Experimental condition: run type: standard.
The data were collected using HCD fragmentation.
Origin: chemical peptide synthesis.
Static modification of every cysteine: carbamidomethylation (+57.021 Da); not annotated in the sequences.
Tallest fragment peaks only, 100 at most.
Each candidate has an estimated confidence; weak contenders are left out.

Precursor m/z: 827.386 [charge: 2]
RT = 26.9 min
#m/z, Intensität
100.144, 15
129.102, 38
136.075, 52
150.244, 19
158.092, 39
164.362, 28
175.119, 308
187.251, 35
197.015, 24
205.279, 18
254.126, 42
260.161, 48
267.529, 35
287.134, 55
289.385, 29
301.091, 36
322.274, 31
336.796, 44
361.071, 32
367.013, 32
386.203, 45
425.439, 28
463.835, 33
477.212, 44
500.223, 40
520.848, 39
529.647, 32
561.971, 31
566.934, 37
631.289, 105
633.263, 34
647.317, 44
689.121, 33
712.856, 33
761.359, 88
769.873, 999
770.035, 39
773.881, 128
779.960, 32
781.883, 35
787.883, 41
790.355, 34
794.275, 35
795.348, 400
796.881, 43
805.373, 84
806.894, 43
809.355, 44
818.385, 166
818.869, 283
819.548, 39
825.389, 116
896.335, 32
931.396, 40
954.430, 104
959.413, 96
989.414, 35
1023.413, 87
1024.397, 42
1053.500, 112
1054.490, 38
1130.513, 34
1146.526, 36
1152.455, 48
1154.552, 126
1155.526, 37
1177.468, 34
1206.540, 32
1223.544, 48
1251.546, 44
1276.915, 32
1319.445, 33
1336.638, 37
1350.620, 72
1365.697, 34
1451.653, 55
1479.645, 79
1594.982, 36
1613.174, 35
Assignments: imm. Y = 136.075, y1-NH3 = 158.092, y1 = 175.119, y2-NH3 = 287.134, y3-NH3 = 386.203, b5 = 500.223, y10-NH3++ = 647.317, y12++ = 712.856, y13-NH3++ = 761.359, y13++ = 769.873, precursor-H2O++ = 818.385, precursor-NH3++ = 818.869, y6 = 825.389, y7 = 954.430, b9 = 989.414, y8 = 1053.500, b10 = 1152.455, y9 = 1154.552, a11 = 1223.544, b11 = 1251.546, b12 = 1350.620, a13 = 1451.653, b13 = 1479.645
Ranking:
1. DNGGRTVECYVVER (99%)
Theoretical neutral mass: 1652.7577 Da; Matched intensity: 53%; Bond coverage: 11 of 13; Observed mass: 1652.757 Da